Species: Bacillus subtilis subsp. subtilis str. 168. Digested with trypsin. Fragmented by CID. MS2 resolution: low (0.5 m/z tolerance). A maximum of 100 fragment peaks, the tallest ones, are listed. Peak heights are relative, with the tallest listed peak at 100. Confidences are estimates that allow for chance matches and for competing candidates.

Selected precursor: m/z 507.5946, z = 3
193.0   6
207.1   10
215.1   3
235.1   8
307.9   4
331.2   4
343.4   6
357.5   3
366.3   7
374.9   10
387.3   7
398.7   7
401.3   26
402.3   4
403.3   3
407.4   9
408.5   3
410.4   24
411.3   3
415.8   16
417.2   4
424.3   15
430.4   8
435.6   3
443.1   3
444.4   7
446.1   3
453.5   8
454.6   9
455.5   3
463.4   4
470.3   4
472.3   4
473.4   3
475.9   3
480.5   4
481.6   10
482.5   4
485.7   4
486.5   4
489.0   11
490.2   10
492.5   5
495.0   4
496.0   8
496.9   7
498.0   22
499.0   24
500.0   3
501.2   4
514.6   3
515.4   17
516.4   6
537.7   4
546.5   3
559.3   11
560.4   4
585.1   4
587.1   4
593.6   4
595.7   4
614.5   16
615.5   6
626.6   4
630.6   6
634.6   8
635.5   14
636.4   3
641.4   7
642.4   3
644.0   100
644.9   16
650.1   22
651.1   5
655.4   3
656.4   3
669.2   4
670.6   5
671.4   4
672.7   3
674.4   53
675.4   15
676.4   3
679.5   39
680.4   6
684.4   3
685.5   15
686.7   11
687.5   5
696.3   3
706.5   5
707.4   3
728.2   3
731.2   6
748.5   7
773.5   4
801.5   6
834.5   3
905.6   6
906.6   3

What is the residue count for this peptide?
The peptide has 13 residues.

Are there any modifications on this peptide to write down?
Modifications to report: none.

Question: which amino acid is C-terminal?
Lysine, written K.

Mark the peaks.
{"y4": 430.4, "y5 +E": 559.3, "y6 +D": 674.4, "y7 +V": 773.5, "y11^2+": 644.0, "y12^2+ +A": 679.5, "y12^3+": 453.5, "b2 +YA": 235.1, "b6^2+": 374.9, "b7^2+ +V": 424.3, "b8^2+ +D": 481.6, "a2": 207.1, "y5 13C": 560.4, "y6 13C": 675.4}

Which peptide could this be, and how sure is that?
{"YANRENVDEVIAK": "99%"}